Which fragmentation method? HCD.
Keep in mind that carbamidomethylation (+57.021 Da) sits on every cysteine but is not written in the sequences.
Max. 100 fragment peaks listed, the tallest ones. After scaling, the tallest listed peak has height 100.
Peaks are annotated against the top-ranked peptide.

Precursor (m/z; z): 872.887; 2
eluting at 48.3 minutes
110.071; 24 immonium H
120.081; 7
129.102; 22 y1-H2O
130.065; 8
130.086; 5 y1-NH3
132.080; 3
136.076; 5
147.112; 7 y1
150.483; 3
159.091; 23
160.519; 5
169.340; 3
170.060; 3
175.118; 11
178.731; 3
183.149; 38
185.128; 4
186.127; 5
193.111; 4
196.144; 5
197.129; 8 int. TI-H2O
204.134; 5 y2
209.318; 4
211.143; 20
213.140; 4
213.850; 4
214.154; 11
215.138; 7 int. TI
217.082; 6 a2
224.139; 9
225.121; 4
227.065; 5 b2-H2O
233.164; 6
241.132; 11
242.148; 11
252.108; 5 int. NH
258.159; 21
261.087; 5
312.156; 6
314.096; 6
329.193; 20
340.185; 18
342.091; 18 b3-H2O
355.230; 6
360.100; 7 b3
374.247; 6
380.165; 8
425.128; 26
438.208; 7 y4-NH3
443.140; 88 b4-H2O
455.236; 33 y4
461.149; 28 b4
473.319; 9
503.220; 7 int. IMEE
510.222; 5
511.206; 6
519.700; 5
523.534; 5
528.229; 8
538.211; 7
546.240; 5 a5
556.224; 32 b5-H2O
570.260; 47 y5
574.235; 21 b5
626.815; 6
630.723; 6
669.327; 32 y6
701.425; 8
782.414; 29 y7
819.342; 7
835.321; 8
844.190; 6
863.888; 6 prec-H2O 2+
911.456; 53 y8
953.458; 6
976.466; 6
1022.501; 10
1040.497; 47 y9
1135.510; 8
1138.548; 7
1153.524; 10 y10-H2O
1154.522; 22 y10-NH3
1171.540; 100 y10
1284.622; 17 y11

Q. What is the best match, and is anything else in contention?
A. EDDTIMEELVDNHGK
Confidence in the match: high, 99%

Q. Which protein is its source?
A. N-acetylneuraminate-9-phosphate synthase (NANS, Q9NR45), residues 341 to 355.